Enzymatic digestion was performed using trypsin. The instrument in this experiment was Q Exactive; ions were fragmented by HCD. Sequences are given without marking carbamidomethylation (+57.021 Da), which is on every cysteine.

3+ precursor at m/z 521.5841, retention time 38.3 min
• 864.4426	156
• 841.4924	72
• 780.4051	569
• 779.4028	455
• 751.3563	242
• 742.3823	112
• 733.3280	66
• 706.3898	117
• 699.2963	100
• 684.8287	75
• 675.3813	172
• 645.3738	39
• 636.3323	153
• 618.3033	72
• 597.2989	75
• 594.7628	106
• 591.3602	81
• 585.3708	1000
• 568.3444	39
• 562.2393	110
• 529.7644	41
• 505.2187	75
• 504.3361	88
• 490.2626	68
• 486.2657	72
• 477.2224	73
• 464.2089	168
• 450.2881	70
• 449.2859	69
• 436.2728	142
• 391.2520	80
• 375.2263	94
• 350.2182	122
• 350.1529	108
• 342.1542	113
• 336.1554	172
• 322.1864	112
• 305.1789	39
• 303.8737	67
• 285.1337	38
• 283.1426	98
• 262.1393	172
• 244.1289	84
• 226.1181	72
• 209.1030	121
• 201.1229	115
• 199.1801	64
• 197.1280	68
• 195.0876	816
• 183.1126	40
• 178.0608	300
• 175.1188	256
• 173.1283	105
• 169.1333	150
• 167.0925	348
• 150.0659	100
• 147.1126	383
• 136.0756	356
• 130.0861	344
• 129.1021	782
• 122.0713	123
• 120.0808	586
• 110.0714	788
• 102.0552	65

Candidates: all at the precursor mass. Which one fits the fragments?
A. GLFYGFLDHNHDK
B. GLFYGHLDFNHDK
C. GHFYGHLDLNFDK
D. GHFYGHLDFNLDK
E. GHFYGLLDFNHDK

D, namely GHFYGHLDFNLDK. Matched b and y ions stand at 2 for A, 2 for B, 14 for C, 16 for D and 8 for E.

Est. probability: 0.99
Ions assigned: 147.11 -> y1; 262.14 -> y2; 375.23 -> y3; 636.33 -> y5; 751.36 -> y6; 864.44 -> y7; 529.76 -> y9²⁺; 684.83 -> y11²⁺; 195.09 -> b2; 342.15 -> b3; 505.22 -> b4; 562.24 -> b5; 699.30 -> b6; 350.15 -> b6²⁺; 464.21 -> b8²⁺; 594.76 -> b10²⁺; 129.10 -> y1-H2O; 130.09 -> y1-NH3; 244.13 -> y2-H2O; 167.09 -> a2; 477.22 -> a4; 285.13 -> internal HF; 110.07 -> Imm-H; 120.08 -> Imm-F; 136.08 -> Imm-Y
Probably co-isolated: VLHVSENPVPLTVR [z=3] - 175.12 -> y1; 350.22 -> b3; 449.29 -> b4; 585.37 -> y5; 779.40 -> b7